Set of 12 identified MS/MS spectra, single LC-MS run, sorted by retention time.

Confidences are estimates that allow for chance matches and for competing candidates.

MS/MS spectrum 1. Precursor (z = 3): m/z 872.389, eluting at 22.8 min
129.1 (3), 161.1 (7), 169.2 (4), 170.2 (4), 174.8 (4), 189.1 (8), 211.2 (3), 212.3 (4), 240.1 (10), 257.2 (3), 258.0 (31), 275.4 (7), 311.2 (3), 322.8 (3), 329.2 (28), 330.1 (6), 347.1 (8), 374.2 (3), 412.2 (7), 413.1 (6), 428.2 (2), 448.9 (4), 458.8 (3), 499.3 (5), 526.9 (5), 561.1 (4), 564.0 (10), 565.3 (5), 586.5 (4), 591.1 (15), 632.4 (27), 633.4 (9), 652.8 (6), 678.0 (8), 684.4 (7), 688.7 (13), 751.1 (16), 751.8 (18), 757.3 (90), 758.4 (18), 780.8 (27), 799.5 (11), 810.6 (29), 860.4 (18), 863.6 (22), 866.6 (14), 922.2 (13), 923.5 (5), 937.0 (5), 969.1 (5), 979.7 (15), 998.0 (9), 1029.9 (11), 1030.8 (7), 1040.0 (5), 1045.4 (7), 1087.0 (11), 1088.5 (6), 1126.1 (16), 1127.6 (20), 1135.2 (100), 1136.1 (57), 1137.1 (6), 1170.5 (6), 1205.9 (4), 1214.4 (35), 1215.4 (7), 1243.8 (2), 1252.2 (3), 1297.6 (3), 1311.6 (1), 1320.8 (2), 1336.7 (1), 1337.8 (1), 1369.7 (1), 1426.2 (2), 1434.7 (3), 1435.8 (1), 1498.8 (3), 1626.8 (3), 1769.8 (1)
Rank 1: STSAPLTDSEKSDDHGSFPEDHAGK (0.99)
Elemental formula: C108H163N31O45
Explained intensity: 51%
Backbone bonds with an ion: 12 of 24
Measured neutral mass: 2614.145 Da
Matched peaks: y21^2+ 1135.2, y21^3+ 757.3, y23^2+ 1214.4, b3-18 or y3-17 258.0, b4-18 329.2, y22^3+ 780.8, b9 860.4, y21-18^2+ 1126.1, y11^2+ 591.1, y18^2+ 979.7, prec-18^3+ 866.6, y17^2+ 922.2, y19^2+ 1029.9, b2 189.1, b4 347.1, a2 161.1, y4 412.2, y3 275.4, y22^2+ 1170.5, y1-18 129.1, y3-18 257.2, y14 1498.8, y15 1626.8, b14 1434.7, b14 iso1 1435.8

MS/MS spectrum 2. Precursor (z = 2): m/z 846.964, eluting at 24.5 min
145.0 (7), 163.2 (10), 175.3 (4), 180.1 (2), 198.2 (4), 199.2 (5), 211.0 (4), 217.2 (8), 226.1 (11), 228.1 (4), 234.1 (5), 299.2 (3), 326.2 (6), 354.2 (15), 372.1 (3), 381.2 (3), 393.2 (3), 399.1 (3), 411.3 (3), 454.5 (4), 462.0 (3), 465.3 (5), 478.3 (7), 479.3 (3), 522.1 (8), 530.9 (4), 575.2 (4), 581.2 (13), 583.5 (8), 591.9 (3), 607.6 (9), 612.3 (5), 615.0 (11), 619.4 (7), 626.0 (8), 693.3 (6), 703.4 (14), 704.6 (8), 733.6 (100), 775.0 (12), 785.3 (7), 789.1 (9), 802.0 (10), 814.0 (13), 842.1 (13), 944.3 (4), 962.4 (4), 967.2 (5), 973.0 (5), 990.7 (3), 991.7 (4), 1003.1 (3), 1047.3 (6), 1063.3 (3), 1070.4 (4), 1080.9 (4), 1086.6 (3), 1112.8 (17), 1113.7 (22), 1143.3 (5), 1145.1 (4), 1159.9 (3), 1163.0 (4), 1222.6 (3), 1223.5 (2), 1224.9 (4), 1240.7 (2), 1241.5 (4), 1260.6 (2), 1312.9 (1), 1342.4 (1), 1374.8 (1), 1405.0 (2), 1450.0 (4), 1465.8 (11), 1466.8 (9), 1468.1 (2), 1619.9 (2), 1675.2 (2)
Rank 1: VQPQQPLAQPQPPHK (0.90)
Elemental formula: C76H121N23O21
Explained intensity: 34%
Backbone bonds with an ion: 6 of 14
Measured neutral mass: 1691.913 Da
Matched peaks: y13^2+ 733.6, y10 1112.8, y6 703.4, b5 581.2, y13 1465.8, y13 iso1 1466.8, y6 iso1 704.6, y4 478.3, b2 228.1, y3 381.2, y11 1240.7

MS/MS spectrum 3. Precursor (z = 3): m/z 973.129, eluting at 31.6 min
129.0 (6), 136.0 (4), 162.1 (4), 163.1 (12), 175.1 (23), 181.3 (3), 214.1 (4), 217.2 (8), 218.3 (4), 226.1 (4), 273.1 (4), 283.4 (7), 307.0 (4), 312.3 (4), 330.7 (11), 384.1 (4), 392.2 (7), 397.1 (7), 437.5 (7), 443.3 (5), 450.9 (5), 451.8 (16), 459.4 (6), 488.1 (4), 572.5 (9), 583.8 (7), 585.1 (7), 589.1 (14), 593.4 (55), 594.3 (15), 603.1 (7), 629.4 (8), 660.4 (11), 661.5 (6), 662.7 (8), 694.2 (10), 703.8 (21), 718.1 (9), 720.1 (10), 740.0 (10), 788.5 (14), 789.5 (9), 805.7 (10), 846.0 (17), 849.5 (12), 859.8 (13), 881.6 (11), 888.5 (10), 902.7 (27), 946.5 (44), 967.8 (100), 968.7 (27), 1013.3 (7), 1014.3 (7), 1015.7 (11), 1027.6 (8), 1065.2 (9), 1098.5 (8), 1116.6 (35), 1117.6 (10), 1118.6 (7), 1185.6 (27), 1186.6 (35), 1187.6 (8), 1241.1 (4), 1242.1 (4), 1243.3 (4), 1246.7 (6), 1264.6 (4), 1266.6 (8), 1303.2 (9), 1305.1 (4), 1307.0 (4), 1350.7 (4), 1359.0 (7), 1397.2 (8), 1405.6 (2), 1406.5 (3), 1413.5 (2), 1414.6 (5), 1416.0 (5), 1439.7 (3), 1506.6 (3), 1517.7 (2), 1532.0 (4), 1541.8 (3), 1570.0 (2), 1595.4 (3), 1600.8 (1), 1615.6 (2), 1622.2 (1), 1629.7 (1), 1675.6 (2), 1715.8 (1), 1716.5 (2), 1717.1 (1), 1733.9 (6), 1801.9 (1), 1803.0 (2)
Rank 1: VADREPSFLTPQGNGYPADNQPGGHHR (0.90)
Elemental formula: C125H185N41O41
Explained intensity: 30%
Backbone bonds with an ion: 9 of 26
Measured neutral mass: 2916.365 Da
Matched peaks: y11^2+ 593.4, b10 1116.6, y11 1185.6, y8 or b8 902.7, y1 175.1, y13^2+ 703.8, b8^2+ or y8^2+ 451.8, y7 788.5, y6 660.4, y6^2+ 330.7, b9 1015.7, b10 iso1 1117.6, b10-18 1098.5, y6 iso1 661.5, y2 312.3, imm(Y) 136.0, b15 1570.0, y13 1405.6, y17 1801.9

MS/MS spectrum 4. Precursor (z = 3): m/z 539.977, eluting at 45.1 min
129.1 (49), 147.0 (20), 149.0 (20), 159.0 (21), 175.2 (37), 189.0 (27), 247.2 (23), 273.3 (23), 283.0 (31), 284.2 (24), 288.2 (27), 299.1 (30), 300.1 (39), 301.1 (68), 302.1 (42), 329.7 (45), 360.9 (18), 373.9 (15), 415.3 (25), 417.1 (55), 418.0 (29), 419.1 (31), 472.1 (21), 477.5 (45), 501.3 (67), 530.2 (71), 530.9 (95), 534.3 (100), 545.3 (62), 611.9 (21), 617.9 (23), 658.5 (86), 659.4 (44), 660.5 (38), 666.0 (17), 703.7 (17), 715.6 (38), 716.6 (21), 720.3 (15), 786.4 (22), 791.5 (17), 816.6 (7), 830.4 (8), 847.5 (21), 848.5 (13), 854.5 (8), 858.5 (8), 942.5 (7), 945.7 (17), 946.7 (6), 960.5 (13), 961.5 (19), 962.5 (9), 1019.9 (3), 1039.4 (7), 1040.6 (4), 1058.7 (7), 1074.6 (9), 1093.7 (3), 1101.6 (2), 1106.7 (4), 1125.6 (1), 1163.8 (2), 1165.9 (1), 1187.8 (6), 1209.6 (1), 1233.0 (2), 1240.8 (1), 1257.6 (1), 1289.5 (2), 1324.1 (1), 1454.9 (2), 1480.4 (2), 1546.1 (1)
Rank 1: TSNKEISSILKELR (0.99)
Elemental formula: C69H124N20O24
Explained intensity: 44%
Backbone bonds with an ion: 11 of 13
Measured neutral mass: 1616.909 Da
Matched peaks: prec-18^3+ 534.3, y5 or y11^2+ 658.5, y9^2+ 530.2, y4 545.3, y3 417.1, y5^2+ 329.7, y12^3+ 477.5, y12^2+ 715.6, y1 175.2, b2 189.0, y2 288.2, b8-18^2+ 415.3, y4^2+ 273.3, b8 847.5, y8 945.7, b12^2+ 666.0, b9 960.5, b8 iso1 848.5, y7 858.5, b8-17 830.4, b9-18 942.5, y9 1058.7, y8 iso1 946.7, y10 1187.8

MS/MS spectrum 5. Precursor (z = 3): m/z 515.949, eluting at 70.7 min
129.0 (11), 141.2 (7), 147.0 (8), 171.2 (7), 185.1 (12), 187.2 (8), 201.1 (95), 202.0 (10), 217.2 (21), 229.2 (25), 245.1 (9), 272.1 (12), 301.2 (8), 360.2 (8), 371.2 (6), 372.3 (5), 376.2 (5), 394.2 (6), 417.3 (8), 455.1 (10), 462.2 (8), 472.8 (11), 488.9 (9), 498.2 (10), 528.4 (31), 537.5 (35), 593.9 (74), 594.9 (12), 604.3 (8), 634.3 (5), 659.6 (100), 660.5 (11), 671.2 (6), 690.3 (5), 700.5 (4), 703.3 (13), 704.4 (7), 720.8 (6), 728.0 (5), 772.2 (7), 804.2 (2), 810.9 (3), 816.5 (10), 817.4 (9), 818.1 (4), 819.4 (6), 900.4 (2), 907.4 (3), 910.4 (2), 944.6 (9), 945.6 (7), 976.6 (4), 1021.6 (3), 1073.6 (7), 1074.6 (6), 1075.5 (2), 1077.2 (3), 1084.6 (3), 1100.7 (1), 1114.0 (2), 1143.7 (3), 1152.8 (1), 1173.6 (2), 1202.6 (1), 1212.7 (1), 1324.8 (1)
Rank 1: DLMIEQLDKTLAR (0.99)
Elemental formula: C66H116N18O22S
Explained intensity: 60%
Backbone bonds with an ion: 6 of 12
Measured neutral mass: 1544.825 Da
Matched peaks: y11^2+ 659.6, a2 201.1, y10^2+ 593.9, y9^2+ 537.5, y9-18^2+ 528.4, b2 229.2, y6 703.3, y8^2+ 472.8, b4-18 455.1, y7 816.5, y8 944.6, b3 360.2, y6 iso1 704.4, y8 iso1 945.6, y9 1073.6, y9 iso1 1074.6

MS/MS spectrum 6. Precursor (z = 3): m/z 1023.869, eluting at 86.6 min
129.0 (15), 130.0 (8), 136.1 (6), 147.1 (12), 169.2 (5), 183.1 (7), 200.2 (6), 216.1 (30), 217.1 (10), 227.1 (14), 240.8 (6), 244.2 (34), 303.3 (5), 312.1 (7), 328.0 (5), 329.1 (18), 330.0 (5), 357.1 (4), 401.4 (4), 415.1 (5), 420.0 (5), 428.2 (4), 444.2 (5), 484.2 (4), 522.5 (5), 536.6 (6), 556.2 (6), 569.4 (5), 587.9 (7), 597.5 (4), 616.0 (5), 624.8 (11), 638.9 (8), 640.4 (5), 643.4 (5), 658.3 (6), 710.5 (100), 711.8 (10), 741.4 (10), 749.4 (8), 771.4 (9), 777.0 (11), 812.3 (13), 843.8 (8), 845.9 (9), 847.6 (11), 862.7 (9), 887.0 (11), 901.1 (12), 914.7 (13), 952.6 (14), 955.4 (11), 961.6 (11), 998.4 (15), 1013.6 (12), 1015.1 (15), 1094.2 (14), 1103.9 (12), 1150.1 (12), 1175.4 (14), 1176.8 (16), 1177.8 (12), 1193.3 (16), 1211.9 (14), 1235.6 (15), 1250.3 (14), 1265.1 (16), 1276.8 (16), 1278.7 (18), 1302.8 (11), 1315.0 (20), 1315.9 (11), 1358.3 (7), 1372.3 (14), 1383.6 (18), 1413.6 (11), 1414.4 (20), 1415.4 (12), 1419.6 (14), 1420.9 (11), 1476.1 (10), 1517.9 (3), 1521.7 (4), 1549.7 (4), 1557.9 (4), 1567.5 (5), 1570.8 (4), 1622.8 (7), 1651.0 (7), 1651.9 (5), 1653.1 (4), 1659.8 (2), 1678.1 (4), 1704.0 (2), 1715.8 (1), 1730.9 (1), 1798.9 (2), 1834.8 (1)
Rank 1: SQLITDIIDIVKDPVPPSEYKTEEDPK (0.99)
Elemental formula: C137H221N31O48
Explained intensity: 33%
Backbone bonds with an ion: 9 of 26
Measured neutral mass: 3068.585 Da
Matched peaks: y12^2+ 710.5, y2 244.2, b2 216.1, y23^2+ 1315.0, b3 329.1, b21^2+ 1176.8, y1-18 129.0, y2-17 227.1, y12 1419.6, y1 147.1, y20^2+ 1150.1, b25^2+ 1413.6, b7 771.4, b15 1651.0, b3-17 312.1, b6 658.3, imm(Y) 136.1, b15 iso1 1651.9

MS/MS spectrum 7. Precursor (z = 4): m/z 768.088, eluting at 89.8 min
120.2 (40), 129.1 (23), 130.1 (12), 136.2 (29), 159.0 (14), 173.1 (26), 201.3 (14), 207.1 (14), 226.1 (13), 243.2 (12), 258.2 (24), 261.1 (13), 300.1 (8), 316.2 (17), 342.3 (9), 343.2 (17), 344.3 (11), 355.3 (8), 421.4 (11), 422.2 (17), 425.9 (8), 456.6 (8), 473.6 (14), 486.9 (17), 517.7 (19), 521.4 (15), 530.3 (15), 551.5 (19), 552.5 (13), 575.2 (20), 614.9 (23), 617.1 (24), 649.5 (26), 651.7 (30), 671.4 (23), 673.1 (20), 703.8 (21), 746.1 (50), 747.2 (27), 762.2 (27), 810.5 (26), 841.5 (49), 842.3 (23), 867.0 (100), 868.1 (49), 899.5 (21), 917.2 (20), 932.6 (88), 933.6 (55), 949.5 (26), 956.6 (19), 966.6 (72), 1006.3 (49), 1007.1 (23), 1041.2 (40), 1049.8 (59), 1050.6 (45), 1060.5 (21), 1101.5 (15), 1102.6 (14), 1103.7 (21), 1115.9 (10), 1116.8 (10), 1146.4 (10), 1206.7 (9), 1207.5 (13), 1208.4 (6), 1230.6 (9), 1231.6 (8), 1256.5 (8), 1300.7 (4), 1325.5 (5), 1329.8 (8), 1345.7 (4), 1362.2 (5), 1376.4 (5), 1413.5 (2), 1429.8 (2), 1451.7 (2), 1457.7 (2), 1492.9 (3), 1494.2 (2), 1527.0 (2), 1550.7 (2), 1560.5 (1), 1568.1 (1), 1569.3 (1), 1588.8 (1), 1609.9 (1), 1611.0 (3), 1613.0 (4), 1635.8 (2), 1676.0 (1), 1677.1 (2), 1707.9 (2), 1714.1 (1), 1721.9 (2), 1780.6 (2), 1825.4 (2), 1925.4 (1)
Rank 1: FGSKEEYMSFMNQFLEHEWTNMQR (0.90)
Elemental formula: C136H193N35O41S3
Explained intensity: 33%
Backbone bonds with an ion: 9 of 23
Measured neutral mass: 3068.323 Da
Matched peaks: y13^2+ 867.0, y14^2+ 932.6, y16^2+ 1049.8, y11^2+ or b18^3+ 746.1, y15^2+ 1006.3, imm(F) 120.2, imm(Y) 136.2, y5 649.5, y8^2+ 551.5, b8^2+ 486.9, y8 1101.5, b9^2+ or y4-18 530.3, y8 iso1 1102.6, imm(W) 159.0, b7^2+ 421.4, y9 1230.6, b10 1206.7, y9 iso1 1231.6, b12 1451.7

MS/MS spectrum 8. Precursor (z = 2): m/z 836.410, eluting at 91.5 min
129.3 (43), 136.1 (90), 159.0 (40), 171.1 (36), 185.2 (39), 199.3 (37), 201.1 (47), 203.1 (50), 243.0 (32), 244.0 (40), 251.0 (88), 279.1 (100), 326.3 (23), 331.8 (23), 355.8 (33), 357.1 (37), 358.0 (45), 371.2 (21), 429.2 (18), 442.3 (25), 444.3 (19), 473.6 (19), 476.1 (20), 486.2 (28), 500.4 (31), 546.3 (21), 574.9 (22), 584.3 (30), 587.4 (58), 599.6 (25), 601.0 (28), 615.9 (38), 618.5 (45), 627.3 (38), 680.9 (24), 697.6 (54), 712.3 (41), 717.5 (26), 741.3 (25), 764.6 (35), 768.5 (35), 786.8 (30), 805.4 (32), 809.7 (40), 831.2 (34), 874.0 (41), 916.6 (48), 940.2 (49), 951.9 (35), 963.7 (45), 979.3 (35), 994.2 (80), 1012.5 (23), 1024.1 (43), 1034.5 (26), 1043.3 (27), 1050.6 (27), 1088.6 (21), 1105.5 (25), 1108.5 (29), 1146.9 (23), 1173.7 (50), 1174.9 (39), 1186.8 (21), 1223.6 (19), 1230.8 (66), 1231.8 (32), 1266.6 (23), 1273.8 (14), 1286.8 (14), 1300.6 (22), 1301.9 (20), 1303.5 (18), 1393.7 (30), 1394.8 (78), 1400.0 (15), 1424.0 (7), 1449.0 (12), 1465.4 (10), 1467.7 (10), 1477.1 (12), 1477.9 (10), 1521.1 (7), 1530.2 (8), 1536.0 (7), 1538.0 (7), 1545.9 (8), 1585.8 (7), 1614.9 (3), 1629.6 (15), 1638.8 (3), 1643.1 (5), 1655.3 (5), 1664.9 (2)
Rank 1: FMYGPLDMVALTGEK (0.90)
Elemental formula: C76H118N16O22S2
Explained intensity: 25%
Backbone bonds with an ion: 6 of 14
Measured neutral mass: 1670.805 Da
Matched peaks: b2 279.1, imm(Y) 136.1, y12 1230.8, y11^2+ 587.4, y13^2+ 697.6, y11 1173.7, y6 618.5, y9 963.7, y1-18 129.3, y12^2+ 615.9, y12 iso1 1231.8, y13 1393.7, y7 717.5, b3 442.3

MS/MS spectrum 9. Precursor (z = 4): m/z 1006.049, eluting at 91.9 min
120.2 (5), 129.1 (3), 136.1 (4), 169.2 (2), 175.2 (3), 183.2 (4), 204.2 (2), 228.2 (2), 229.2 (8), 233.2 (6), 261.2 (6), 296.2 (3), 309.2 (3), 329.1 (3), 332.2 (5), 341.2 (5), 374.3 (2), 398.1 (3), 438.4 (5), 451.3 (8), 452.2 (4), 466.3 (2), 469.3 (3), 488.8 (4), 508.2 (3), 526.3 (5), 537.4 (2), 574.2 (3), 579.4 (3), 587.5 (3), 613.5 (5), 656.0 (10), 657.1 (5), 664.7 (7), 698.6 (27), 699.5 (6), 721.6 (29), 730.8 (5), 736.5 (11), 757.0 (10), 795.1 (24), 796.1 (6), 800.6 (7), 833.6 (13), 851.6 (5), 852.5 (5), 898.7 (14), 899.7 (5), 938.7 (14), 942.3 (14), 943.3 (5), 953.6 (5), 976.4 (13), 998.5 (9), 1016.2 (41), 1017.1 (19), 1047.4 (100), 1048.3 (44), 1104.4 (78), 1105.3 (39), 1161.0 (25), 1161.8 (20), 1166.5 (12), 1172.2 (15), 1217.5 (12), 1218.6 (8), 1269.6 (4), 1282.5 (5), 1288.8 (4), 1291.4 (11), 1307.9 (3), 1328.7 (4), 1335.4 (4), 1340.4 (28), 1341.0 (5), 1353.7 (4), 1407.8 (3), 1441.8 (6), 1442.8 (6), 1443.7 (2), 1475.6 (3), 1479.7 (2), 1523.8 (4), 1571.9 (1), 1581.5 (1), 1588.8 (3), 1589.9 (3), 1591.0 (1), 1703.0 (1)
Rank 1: YSVTGPGADQPPTGIFIINPISGQLSVTKPLDRELIAR (0.90)
Elemental formula: C181H294N48O55
Explained intensity: 54%
Backbone bonds with an ion: 12 of 37
Measured neutral mass: 4020.167 Da
Matched peaks: y19^2+ 1047.4, y20^2+ 1104.4, y28^3+ 1016.2, b15^2+ 721.6, y19^3+ 698.6, y21^2+ 1161.0, b16^2+ 795.1, y33^3+ 1172.2, y17^2+ 942.3, y16^2+ or y24^3+ 898.7, b10 976.4, y22^2+ 1217.5, y20^3+ 736.5, y18^2+ 998.5, y2-17 229.2, b4 451.3, b2-18 233.2, b15 1441.8, b15 iso1 1442.8, b3-18 332.2, imm(F) 120.2, y3-18 341.2, b14 1328.7, b5 508.2, y1 175.2, b16 1588.8, b16 iso1 1589.9, y2-18 228.2

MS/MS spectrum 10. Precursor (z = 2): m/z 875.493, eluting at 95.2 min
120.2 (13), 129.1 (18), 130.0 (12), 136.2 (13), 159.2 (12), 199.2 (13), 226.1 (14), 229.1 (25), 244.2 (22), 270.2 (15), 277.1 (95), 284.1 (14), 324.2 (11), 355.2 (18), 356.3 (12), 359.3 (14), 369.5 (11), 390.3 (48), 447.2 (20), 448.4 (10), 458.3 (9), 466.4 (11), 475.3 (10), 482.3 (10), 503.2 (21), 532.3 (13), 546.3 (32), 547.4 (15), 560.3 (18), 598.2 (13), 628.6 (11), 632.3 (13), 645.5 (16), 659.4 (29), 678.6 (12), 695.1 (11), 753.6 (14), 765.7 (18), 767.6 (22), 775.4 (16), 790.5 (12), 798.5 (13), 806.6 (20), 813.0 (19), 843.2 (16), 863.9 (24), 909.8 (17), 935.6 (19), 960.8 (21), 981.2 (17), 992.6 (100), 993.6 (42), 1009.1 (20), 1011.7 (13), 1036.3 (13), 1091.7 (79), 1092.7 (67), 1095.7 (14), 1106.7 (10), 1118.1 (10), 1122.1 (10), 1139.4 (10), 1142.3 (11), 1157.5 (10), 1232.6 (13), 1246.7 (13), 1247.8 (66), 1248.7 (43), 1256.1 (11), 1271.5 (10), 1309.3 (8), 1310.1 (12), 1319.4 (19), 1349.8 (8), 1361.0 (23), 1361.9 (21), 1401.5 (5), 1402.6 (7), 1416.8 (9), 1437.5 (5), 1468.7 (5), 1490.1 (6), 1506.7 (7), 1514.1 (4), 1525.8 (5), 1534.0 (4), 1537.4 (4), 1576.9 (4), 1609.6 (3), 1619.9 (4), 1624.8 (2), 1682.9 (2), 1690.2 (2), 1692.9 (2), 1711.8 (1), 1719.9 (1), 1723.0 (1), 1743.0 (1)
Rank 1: FEILGVVGEGAYGVVLK (0.99)
Elemental formula: C83H132N18O23
Explained intensity: 49%
Backbone bonds with an ion: 11 of 16
Measured neutral mass: 1748.971 Da
Matched peaks: y10 992.6, b2 277.1, y11 1091.7, y11 iso1 1092.7, y13 1247.8, b3 390.3, y13 iso1 1248.7, y10 iso1 993.6, y11^2+ 546.3, b6 659.4, y14 1361.0, b4 503.2, y14 iso1 1361.9, y8 806.6, y9 935.6, b5 560.3, y1-18 129.1, y3 359.3, a5 532.3, imm(Y) 136.2, y6 678.6, a4 475.3, y4 458.3

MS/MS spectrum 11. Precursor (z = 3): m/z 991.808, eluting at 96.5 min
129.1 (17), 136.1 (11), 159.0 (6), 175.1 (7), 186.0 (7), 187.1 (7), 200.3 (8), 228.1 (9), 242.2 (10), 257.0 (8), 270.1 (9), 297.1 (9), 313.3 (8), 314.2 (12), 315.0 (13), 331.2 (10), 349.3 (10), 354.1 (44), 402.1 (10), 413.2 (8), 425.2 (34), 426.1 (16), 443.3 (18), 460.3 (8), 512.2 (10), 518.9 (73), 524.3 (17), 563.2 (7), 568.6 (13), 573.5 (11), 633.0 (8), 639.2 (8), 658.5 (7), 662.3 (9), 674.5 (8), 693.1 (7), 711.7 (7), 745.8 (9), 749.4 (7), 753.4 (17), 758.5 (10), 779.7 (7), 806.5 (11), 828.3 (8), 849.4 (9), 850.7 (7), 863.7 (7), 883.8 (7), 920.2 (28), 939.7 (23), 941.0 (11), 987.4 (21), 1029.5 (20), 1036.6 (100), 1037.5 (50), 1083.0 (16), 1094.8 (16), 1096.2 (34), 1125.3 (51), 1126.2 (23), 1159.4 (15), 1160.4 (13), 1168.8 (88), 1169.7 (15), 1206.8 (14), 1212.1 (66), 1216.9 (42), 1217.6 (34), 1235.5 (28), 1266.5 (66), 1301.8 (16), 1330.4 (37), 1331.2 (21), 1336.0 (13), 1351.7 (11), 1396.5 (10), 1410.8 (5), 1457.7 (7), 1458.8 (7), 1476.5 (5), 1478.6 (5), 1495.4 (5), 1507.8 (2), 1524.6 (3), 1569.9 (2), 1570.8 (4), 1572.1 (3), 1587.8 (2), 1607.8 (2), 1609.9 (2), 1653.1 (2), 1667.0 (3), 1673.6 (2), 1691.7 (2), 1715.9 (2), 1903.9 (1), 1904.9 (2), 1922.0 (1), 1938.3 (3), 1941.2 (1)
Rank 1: EGGAGAVDEDDFIKAFTDVPSVQIYSSR (0.99)
Elemental formula: C130H197N33O47
Explained intensity: 49%
Backbone bonds with an ion: 17 of 27
Measured neutral mass: 2972.402 Da
Matched peaks: y9 1036.6, y9^2+ 518.9, y22^2+ 1266.5, y9 iso1 1037.5, b5-18 354.1, y21^2+ 1216.9, y24^2+ 1330.4, b6-18 425.2, b18^2+ 920.2, y8 939.7, b6 443.3, y6 753.4, b7-18 524.3, y23^2+ 1301.8, y19^2+ 1094.8, y20^2+ 1159.4, b4 315.0, y10^2+ 568.6, y12 1351.7, imm(Y) 136.1, y4 512.2, y3-18 331.2, a9 758.5, y3 349.3, y15^2+ 849.4, b4-18 297.1, y4^2+ 257.0, b8-18 or b13^2+ 639.2, y5^2+ 313.3, b15-17 1458.8, b15-18 1457.7, y1 175.1, a2 159.0, y14 1569.9

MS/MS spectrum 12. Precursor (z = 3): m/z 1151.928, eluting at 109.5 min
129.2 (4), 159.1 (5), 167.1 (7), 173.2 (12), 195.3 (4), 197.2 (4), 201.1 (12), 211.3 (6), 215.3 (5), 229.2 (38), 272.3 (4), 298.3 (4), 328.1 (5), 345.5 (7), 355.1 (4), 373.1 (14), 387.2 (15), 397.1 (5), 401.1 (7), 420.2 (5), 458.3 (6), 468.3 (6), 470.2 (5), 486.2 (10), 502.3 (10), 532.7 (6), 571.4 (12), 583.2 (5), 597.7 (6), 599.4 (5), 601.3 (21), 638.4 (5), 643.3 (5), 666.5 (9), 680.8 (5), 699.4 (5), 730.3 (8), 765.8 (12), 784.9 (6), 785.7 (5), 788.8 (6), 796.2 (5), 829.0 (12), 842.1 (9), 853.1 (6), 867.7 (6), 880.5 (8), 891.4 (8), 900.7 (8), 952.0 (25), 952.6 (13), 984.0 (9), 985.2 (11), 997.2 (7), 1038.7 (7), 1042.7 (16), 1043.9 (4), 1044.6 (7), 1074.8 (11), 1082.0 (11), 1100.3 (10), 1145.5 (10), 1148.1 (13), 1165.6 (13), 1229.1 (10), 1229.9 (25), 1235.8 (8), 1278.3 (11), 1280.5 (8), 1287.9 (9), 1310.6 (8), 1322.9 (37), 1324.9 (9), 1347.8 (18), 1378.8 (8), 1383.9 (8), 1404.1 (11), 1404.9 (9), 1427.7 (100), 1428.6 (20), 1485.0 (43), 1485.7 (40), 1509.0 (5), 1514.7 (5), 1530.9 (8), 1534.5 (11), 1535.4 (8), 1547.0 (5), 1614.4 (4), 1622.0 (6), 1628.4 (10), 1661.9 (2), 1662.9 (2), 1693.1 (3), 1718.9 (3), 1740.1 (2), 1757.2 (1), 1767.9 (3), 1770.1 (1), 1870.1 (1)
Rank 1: LSADVDPLSVQMDLLSLSSQTPSLNRDPIWR (0.98)
Elemental formula: C150H245N41O50S
Explained intensity: 33%
Backbone bonds with an ion: 11 of 30
Measured neutral mass: 3452.762 Da
Matched peaks: y25^2+ 1427.7, y26^2+ 1485.0, y25^3+ 952.0, b6 601.3, b4 387.2, y20^2+ 1165.6, y14^2+ 829.0, b2 201.1, a2 173.2, y4 571.4, y27^2+ 1534.5, y21^2+ 1229.1, b5 486.2, y24^2+ 1378.8, b9-18 880.5, b5-18 468.3, a5 458.3, b6-18 583.2, imm(W) 159.1, b3 272.3, y30-18^2+ 1661.9, y15 1770.1

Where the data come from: The sample under study is from Mus musculus. The study maps proteins that bind the glutamate receptor delta-1 (GluD1) at developing synapses, to explain how it organises inhibitory synapses. GluD1 was immunoprecipitated from synaptic membrane fractions of postnatal day 15 mouse brains in three independent replicates, each compared with a control pull-down using total rabbit IgG. The peptides come from proteins digested with trypsin. Acquired on Orbitrap Fusion Lumos with HCD. The fragment scans are low resolution (about ±0.5 m/z).